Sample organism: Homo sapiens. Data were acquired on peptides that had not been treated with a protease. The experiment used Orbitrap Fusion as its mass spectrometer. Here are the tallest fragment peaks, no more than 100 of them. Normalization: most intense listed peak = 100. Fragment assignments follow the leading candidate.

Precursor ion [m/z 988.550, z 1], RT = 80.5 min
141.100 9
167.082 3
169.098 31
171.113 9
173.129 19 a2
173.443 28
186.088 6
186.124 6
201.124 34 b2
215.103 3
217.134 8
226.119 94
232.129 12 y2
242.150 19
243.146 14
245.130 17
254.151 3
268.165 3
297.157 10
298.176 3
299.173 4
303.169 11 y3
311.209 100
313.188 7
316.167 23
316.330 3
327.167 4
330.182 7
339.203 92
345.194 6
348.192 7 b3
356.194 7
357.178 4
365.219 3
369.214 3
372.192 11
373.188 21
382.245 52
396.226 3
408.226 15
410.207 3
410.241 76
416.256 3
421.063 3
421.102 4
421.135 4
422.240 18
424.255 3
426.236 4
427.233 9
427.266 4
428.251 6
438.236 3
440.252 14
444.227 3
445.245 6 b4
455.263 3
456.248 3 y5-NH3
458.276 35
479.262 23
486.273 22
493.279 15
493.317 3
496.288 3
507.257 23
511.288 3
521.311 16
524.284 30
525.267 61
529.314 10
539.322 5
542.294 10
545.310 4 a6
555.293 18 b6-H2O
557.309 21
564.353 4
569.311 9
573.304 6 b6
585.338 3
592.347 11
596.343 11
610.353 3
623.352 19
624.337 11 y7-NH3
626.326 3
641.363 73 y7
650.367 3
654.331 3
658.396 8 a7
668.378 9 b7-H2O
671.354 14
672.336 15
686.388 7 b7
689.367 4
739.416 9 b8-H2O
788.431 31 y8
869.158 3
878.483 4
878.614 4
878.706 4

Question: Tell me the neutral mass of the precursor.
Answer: Take the m/z, subtract 1.00728, multiply what remains by 1, and you get 987.543 Da.

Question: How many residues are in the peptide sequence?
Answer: A total of 10 residues.

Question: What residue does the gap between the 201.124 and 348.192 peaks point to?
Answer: Here the gap is 147.068, a match for phenylalanine (F) with its residue mass of 147.068.

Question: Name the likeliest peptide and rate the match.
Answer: TVFPAGLANV
Probability correct: 0.99